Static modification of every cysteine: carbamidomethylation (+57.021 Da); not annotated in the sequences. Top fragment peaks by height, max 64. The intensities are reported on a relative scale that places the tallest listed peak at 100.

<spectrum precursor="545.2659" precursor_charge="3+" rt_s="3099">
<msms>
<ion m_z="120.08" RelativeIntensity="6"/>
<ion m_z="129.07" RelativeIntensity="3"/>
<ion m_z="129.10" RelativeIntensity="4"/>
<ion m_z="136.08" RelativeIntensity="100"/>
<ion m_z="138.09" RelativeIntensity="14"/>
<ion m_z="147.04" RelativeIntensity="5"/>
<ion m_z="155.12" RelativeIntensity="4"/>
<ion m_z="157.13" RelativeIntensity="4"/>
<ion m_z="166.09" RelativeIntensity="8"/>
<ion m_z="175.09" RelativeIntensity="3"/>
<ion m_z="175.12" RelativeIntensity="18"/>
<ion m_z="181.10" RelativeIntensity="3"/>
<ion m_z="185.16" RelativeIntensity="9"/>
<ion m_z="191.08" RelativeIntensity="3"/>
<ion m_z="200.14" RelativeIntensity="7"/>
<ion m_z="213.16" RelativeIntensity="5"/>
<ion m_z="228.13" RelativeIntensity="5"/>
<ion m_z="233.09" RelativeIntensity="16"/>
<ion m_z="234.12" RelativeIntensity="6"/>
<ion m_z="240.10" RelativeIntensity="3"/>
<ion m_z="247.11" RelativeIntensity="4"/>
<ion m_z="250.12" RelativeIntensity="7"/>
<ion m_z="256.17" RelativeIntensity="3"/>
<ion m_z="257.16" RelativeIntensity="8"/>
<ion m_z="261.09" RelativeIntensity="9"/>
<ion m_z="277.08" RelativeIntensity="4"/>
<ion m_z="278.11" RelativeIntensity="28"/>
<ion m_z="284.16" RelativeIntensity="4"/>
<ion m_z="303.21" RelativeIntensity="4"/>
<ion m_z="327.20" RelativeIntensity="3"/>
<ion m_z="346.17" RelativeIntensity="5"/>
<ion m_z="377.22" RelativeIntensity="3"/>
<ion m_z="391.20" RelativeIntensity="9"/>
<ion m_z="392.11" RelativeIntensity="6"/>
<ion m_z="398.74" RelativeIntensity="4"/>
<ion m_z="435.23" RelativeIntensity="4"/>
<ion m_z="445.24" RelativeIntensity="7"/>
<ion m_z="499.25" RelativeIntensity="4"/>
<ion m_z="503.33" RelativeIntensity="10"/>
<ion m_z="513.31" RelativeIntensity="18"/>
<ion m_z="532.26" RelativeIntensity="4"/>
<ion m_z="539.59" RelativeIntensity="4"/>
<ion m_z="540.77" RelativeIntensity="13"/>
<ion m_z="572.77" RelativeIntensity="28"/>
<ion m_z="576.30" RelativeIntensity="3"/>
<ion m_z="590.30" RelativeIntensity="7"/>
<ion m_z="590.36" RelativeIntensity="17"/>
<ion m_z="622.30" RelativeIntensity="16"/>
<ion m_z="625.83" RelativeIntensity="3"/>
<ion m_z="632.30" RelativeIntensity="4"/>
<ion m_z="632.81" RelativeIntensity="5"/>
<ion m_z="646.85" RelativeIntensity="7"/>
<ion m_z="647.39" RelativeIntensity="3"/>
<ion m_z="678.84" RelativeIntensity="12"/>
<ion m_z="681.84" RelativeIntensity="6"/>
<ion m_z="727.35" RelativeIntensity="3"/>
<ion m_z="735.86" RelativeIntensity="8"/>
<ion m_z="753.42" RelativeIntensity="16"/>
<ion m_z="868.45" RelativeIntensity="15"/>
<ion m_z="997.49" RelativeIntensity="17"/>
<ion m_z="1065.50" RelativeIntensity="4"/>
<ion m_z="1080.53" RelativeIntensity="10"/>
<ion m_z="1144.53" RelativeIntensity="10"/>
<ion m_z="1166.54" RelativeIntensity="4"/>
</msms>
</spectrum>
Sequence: YNLVM(ox)EDYSSLKR, secure
Elemental formula: C71H112N18O24S | Theoretical neutral mass: 1632.7818 Da | Precursor error: -3.6 ppm | Source protein: Uncharacterized protein (NVIE_012550, A0A060HIZ1) | Location: 229-241 | Organism: Nitrososphaera viennensis
Fragment matches:
- 136.08: imm. Y
- 278.11: b2
- 572.77: y9²⁺
- 175.12: y1
- 997.49: y8
- 590.36: y5
- 622.30: y10²⁺
- 753.42: y6
- 868.45: y7
- 540.77: y9-CH4SO²⁺
- 678.84: y11²⁺
- 1144.53: y9
- 1080.53: y9-CH4SO
- 503.33: y4
- 185.16: int. LV-CO
- 261.09: b2-NH3
- 391.20: b3
- 735.86: y12²⁺
- 250.12: a2
- 590.30: y10-CH4SO²⁺
- 646.85: y11-CH4SO²⁺
- 200.14: y3-NH3²⁺
- 392.11: int. M(ox)ED
- 213.16: int. LV
- 228.13: int. NL
- 499.25: y8²⁺
- 303.21: y2
- 277.08: int. M(ox)E
- 539.59: precursor-NH3³⁺
- 247.11: int. VM(ox)
- 727.35: y12-NH3²⁺
- 377.22: y6²⁺
- 327.20: int. NLV

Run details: Species: Nitrososphaera viennensis EN76. The sample: strain: EN76; material: membrane protein complex (ammonia monooxygenase band); treatment: DSSO cross-linking; medium: freshwater medium with ammonium chloride and pyruvate, continuous culture; extract: DDM membrane extract, BN-PAGE band 7. Protease for the digest: trypsin. Recorded with HCD fragmentation (instrument: Q Exactive HF).